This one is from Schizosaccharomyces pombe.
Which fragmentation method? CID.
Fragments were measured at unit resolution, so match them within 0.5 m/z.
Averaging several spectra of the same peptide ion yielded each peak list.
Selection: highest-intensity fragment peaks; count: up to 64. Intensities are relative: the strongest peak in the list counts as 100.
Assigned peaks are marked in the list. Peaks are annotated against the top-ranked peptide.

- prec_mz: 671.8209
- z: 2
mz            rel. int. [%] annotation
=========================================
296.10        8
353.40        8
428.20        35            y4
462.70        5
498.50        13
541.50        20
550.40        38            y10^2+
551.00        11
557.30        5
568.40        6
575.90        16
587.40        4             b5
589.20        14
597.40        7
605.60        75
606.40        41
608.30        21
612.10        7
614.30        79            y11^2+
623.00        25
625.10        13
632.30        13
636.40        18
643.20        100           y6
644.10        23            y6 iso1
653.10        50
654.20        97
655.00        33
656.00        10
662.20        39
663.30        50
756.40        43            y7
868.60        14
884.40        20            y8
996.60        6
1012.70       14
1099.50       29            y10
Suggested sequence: DQSQQISQGSHK 99%
Intensity explained: 37%; Source protein: Pre-mRNA-processing protein prp40 (prp40, O14176); Protein positions: 153-164; Organism: Schizosaccharomyces pombe